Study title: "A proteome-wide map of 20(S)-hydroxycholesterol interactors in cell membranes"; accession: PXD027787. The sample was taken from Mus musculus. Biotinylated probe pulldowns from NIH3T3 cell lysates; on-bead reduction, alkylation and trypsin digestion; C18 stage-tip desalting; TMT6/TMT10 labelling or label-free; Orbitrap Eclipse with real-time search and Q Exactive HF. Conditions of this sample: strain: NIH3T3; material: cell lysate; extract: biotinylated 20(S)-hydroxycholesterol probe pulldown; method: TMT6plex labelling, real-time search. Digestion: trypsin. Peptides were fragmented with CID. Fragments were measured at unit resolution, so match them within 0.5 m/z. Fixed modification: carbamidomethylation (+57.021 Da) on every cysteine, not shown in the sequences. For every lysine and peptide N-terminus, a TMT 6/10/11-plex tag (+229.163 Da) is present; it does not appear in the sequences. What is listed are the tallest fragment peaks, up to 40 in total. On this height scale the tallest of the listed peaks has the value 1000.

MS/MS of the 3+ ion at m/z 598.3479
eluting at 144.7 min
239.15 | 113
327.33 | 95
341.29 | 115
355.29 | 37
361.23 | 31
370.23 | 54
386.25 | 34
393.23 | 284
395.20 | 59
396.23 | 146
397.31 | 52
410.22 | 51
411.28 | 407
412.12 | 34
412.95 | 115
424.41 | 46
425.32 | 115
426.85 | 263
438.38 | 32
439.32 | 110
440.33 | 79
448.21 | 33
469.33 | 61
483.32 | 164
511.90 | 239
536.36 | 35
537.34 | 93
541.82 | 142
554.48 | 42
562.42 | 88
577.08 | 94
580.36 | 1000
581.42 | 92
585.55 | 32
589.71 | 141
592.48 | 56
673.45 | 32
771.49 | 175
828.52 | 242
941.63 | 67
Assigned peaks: 448.21 is y3+ +ICR; 771.49 is y6+ +PLL; 386.25 is y6++; 828.52 is y7+ +G; 941.63 is y8+ +I; 370.23 is b5++; 426.85 is b6++ +L; 483.32 is b7++ +I; 511.90 is b8++ +G; 673.45 is b11++ +PLL; 592.48 is p-H2O+++
First choice: DIHSGLIGPLLICR
Reliability: very likely
Modifications: only the fixed ones
Elemental formula: C77[13C]4H138N21[15N]O21S
Calculated mass: 1792.0232 Da
Precursor mass error: -0.7 ppm
Bond coverage: 5 of 13
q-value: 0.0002
Protein's organism: Mus musculus
Observed mass: 1792.022 Da